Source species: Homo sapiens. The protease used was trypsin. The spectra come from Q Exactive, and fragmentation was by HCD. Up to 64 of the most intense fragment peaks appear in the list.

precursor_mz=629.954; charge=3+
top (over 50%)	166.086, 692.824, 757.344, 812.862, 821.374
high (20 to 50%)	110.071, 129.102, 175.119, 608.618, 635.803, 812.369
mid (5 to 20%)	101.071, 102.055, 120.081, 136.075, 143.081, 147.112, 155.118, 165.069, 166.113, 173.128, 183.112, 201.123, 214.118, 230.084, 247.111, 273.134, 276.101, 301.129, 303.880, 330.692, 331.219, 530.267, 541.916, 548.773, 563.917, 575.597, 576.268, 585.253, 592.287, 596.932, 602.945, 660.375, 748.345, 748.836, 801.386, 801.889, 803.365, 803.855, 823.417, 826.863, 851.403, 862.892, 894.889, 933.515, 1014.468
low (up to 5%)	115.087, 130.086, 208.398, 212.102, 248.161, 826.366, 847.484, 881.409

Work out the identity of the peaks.
101.071 -> imm. Q, 102.055 -> imm. E, 120.081 -> imm. F, 166.113 -> y2++, 173.128 -> LS-CO internal, 175.119 -> y1, 183.112 -> b2-CH4SO, 201.123 -> LS internal, 247.111 -> b2, 276.101 -> M(ox)Q internal, 330.692 -> y5++, 331.219 -> y2, 530.267 -> y4-NH3, 548.773 -> y9++, 592.287 -> y10++, 596.932 -> y15+++, 608.618 -> prec-CH4SO+++, 635.803 -> y11++, 660.375 -> y5, 692.824 -> y12++, 748.345 -> y13-H2O++, 748.836 -> y13-NH3++, 757.344 -> y13++, 812.369 -> y14-H2O++, 812.862 -> y14-NH3++, 821.374 -> y14++, 862.892 -> y15-CH4SO++, 894.889 -> y15++

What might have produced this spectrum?
VM(ox)QENSSSFSDLSERR (99%)